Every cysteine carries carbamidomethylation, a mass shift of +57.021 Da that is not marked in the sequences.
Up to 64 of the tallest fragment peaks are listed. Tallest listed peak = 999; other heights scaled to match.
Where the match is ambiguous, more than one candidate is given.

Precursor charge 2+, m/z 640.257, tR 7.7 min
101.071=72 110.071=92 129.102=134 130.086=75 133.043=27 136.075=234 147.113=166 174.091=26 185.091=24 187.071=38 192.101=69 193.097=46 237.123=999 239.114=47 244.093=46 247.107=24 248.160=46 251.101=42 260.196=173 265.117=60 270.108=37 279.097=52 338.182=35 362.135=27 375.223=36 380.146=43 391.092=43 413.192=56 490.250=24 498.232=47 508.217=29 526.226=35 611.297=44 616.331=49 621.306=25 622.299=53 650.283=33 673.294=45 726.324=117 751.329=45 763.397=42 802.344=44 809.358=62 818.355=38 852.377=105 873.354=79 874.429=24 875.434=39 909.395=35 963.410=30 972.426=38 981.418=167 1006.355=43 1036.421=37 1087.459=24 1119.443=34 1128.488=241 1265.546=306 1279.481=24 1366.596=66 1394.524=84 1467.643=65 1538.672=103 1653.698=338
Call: GADYM[Oxidation]DCLYR (very likely, 90%)
PTMs: oxidation on M5; Bonds covered: 5 of 9; Observed mass: 1278.499 Da; Residues whose order the peaks leave open: G1-D3, C7-L8, Y9-R10
Peak labels:
101.071=72(a(2)) 110.071=92(none) 129.102=134(none) 130.086=75(none) 133.043=27(C(cam) immonium) 136.075=234(Y immonium) 147.113=166(none) 174.091=26(none) 185.091=24(none) 187.071=38(none) 192.101=69(none) 193.097=46(none) 237.123=999(none) 239.114=47(none) 244.093=46(b(3)) 247.107=24(none) 248.160=46(none) 251.101=42(none) 260.196=173(none) 265.117=60(none) 270.108=37(none) 279.097=52(none) 338.182=35(y(2)) 362.135=27(none) 375.223=36(none) 380.146=43(none) 391.092=43(none) 413.192=56(none) 490.250=24(none) 498.232=47(none) 508.217=29(none) 526.226=35(none) 611.297=44(y(4)) 616.331=49(none) 621.306=25(none) 622.299=53(none) 650.283=33(none) 673.294=45(none) 726.324=117(y(5)) 751.329=45(none) 763.397=42(none) 802.344=44(none) 809.358=62(y(6)-CH4SO) 818.355=38(none) 852.377=105(none) 873.354=79(y(6)) 874.429=24(none) 875.434=39(none) 909.395=35(none) 963.410=30(none) 972.426=38(y(7)-CH4SO) 981.418=167(none) 1006.355=43(none) 1036.421=37(y(7)) 1087.459=24(none) 1119.443=34(none) 1128.488=241(none) 1265.546=306(none) 1279.481=24(none) 1366.596=66(none) 1394.524=84(none) 1467.643=65(none) 1538.672=103(none) 1653.698=338(none)

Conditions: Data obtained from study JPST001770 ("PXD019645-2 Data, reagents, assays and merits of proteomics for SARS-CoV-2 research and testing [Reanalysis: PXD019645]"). Enzymatic digestion was performed using trypsin. Source instrument: Orbitrap Fusion Lumos.